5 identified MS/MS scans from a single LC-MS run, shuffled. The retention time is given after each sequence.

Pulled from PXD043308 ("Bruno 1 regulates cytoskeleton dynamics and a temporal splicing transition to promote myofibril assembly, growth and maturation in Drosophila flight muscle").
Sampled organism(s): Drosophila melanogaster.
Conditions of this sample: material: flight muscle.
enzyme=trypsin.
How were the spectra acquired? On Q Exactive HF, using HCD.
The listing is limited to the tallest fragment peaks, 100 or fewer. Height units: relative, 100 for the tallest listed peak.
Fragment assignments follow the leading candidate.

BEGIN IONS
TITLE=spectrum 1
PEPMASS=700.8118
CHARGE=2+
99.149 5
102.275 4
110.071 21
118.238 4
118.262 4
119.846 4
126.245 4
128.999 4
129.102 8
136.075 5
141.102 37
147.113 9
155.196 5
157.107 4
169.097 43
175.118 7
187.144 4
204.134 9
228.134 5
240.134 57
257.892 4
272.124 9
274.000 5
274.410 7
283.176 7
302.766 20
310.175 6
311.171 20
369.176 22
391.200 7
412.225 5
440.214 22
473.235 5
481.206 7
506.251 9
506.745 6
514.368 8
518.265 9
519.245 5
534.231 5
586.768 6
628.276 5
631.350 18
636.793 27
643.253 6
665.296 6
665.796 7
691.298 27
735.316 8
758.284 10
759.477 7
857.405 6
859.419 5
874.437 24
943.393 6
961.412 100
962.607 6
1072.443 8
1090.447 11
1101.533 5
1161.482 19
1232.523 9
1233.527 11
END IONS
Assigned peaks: 147.113 is y1, 204.134 is y2, 519.245 is y5, 735.316 is y7, 961.412 is y9, 481.206 is y9^2, 1090.447 is y10, 1161.482 is y11, 1232.523 is y12, 665.296 is y13^2, 169.097 is b2, 240.134 is b3, 311.171 is b4, 440.214 is b5, 129.102 is y1-H2O, 943.393 is y9-H2O, 1072.443 is y10-H2O, 141.102 is a2, 283.176 is a4, 272.124 is internal AAE, 369.176 is internal PAAE, 643.253 is internal PESEAE, 665.796 is y13^2 13C, 1233.527 is y12 13C
Peptide candidates:
#1 APAAEPESEAEDGK (0.99)
RT: 28.4 min

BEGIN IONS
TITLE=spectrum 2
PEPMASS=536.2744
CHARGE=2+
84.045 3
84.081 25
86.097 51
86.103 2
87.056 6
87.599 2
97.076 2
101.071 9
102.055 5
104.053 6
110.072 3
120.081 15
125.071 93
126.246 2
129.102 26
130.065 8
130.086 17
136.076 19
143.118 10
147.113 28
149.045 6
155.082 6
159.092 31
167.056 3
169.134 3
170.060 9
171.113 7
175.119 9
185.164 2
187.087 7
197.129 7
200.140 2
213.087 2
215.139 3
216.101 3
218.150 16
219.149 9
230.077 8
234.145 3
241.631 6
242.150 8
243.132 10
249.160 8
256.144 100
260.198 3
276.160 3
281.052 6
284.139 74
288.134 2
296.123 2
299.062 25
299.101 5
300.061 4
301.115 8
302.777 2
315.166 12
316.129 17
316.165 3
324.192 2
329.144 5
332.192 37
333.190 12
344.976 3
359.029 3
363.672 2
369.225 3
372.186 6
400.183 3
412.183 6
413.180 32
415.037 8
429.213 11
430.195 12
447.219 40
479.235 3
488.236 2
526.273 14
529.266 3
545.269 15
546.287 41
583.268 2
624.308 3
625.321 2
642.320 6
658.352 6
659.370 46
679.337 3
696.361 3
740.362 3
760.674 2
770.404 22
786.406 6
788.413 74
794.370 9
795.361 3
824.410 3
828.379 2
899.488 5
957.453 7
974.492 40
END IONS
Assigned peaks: 147.113 is y1, 218.150 is y2, 332.192 is y3, 447.219 is y4, 546.287 is y5, 659.370 is y6, 788.413 is y7, 974.492 is y8, 284.139 is b2, 413.180 is b3, 740.362 is b6, 129.102 is y1-H2O, 130.086 is y1-NH3, 200.140 is y2-H2O, 315.166 is y3-NH3, 429.213 is y4-H2O, 430.195 is y4-NH3, 529.266 is y5-NH3, 770.404 is y7-H2O, 479.235 is y8-NH3^2, 256.144 is a2, 215.139 is internal EL-CO, 230.077 is internal DN, 243.132 is internal EL, 288.134 is internal WE-CO, 301.115 is internal DNA, 316.129 is internal WE, 329.144 is internal VDN, 400.183 is internal VDNA, 84.045 is imm. E-H2O, 84.081 is imm. K-NH3, 86.097 is imm. L/I, 87.056 is imm. N, 102.055 is imm. E, 159.092 is imm. W
Peptide candidates:
#1 PWELVDNAK (0.99)
RT: 46.2 min

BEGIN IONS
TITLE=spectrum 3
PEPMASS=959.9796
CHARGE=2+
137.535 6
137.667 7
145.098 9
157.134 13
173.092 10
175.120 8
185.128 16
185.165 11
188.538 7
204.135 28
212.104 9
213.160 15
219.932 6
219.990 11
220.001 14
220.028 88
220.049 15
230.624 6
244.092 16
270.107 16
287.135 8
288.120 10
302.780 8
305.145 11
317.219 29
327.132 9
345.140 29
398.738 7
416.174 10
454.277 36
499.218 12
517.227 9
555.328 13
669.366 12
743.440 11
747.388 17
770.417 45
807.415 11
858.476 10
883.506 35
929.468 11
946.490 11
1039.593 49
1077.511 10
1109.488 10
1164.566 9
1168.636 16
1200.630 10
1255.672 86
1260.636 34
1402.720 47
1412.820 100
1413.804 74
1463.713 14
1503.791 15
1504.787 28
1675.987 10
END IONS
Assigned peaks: 204.135 is y2, 317.219 is y3, 454.277 is y4, 555.328 is y5, 669.366 is y6, 770.417 is y7, 883.506 is y8, 1039.593 is y9, 1168.636 is y10, 1255.672 is y11, 1402.720 is y12, 1503.791 is y13, 173.092 is b2, 288.120 is b3, 416.174 is b4, 517.227 is b5, 807.415 is y14-H2O^2, 270.107 is b3-H2O, 499.218 is b5-H2O, 145.098 is a2, 244.092 is internal DQ, 327.132 is internal TDQ-H2O, 345.140 is internal TDQ
Peptide candidates:
#1 ATDQTFSEK[Formyl]LTNTHLGK (0.90)
RT: 51.4 min

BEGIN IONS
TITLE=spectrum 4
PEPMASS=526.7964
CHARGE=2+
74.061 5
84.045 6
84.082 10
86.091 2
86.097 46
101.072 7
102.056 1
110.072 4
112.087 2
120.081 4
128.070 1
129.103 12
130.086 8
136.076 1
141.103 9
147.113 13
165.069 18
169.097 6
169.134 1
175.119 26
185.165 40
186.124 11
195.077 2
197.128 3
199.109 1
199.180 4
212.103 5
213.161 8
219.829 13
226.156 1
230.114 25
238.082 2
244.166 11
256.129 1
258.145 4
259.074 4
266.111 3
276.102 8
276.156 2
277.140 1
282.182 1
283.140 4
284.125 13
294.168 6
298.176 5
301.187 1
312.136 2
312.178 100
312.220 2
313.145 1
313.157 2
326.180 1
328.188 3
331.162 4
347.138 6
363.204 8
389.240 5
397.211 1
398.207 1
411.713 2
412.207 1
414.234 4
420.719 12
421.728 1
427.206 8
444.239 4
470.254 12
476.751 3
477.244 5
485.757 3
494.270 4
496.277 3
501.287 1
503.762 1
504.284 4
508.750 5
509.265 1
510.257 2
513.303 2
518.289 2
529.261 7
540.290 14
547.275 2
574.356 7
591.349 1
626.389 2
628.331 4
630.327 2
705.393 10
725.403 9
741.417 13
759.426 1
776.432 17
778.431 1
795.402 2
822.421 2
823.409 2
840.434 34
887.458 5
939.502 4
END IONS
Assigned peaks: 175.119 is y1, 312.178 is y2, 427.206 is y3, 540.290 is y4, 725.403 is y5, 363.204 is y5^2, 840.434 is y6, 420.719 is y6^2, 939.502 is y7, 470.254 is y7^2, 213.161 is b2, 328.188 is b3, 513.303 is b4, 626.389 is b5, 741.417 is b6, 294.168 is y2-H2O, 822.421 is y6-H2O, 823.409 is y6-NH3, 411.713 is y6-H2O^2, 412.207 is y6-NH3^2, 496.277 is b4-NH3, 185.165 is a2, 518.289 is p-NH3^2, 414.234 is internal DK[Carbamidomethyl]L, 529.261 is internal DK[Carbamidomethyl]LD, 86.097 is imm. L/I, 110.072 is imm. H, 112.087 is imm. R-NH3
Peptide candidates:
#1 LVDK[Carbamidomethyl]LDHR (0.90)
RT: 20.2 min

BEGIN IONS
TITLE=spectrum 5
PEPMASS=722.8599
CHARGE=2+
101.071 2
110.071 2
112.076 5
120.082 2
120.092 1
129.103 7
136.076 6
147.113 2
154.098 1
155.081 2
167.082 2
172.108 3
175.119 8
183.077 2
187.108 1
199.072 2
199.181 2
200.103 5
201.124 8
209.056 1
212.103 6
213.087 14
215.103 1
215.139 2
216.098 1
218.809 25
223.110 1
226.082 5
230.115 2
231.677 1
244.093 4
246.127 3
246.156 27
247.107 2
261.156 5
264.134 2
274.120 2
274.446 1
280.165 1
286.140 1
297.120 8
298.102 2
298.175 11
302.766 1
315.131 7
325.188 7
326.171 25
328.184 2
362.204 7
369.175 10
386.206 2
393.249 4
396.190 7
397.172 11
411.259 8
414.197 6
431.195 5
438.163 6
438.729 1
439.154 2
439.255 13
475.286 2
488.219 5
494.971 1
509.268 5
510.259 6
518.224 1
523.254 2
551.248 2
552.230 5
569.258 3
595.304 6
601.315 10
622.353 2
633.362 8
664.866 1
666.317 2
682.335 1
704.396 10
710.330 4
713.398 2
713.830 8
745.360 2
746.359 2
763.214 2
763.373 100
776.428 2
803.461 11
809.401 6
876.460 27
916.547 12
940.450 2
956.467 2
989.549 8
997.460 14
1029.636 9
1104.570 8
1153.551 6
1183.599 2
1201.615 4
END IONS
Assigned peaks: 175.119 is y1, 246.156 is y2, 666.317 is y6, 763.373 is y7, 876.460 is y8, 438.729 is y8^2, 989.549 is y9, 1104.570 is y10, 1201.615 is y11, 601.315 is y11^2, 244.093 is b2, 569.258 is b5, 682.335 is b6, 745.360 is y7-H2O, 746.359 is y7-NH3, 1183.599 is y11-H2O, 226.082 is b2-H2O, 438.163 is b4-H2O, 439.154 is b4-NH3, 551.248 is b5-H2O, 552.230 is b5-NH3, 216.098 is a2, 280.165 is internal IPS-H2O, 298.175 is internal IPS, 326.171 is internal PN[Deamidated]L, 411.259 is internal LIPS, 439.255 is internal PN[Deamidated]LI, 518.224 is internal PSAFD, 120.082 is imm. F
Peptide candidates:
#1 ENPN[Deamidated]LIPSAFDAR (0.99)
RT: 57.5 min